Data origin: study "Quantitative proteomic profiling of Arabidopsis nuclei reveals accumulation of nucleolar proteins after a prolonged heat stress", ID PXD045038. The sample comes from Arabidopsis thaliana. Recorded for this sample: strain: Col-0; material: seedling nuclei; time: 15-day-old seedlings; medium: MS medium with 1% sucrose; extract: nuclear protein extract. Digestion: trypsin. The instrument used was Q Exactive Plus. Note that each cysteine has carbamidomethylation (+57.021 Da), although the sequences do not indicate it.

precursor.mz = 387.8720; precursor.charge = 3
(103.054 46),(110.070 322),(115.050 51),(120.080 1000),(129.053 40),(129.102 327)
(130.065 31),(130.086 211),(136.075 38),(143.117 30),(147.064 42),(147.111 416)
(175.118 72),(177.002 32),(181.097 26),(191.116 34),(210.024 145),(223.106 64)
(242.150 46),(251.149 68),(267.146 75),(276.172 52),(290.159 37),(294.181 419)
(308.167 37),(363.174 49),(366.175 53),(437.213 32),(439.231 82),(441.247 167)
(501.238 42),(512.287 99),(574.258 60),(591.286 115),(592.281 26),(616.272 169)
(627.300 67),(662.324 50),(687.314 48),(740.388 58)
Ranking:
#1 NGLHLDAFFK, near certain
Modified residues: none; Theoretical neutral mass: 1160.5978 Da; Matched intensity: 71%; Residues the ladder does not order: N1-L3, L5-D6
Peaks accounted for:
Imm-H: 110.07
Imm-F: 120.08
y1-H2O: 129.10
y1-NH3: 130.09
y1: 147.11
internal LH: 251.15
b3-H2O: 267.15
y2-H2O: 276.17
y2: 294.18
internal HLD: 366.18
internal HLDA: 437.21
y7++: 439.23
y3: 441.25
y4: 512.29
y6: 740.39